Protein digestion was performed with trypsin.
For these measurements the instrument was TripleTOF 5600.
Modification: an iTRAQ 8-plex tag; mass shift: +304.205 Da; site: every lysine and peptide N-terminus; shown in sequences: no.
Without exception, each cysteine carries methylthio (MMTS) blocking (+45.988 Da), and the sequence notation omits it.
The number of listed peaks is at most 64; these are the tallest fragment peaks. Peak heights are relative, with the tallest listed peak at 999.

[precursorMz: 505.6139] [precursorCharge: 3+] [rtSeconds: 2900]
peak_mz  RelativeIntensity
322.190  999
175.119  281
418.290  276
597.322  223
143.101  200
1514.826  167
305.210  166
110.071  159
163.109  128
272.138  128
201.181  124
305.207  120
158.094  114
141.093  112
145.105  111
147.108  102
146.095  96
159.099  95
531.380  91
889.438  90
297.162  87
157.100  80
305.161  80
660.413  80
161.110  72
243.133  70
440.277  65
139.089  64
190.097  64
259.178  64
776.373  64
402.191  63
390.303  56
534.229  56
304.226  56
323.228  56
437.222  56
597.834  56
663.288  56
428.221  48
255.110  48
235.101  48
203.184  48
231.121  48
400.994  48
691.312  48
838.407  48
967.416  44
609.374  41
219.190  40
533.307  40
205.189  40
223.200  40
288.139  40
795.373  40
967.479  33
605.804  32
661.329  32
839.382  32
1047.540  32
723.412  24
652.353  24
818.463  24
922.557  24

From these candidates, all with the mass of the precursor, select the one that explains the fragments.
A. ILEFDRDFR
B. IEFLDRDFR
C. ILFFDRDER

ILEFDRDFR, labeled A.

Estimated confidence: high
Peak annotations: y1-NH3 at 158.094, y1 at 175.119, internal LE at 243.133, y4²⁺ at 297.162, y2-NH3 at 305.161, intact tag at 305.210, y2 at 322.190, a1 at 390.303, b1 at 418.290, y3 at 437.222, b2 at 531.380, internal FDRD at 534.229, b7²⁺ at 597.322, b3 at 660.413, y5-NH3 at 691.312, y7-NH3 at 967.416, prec at 1514.826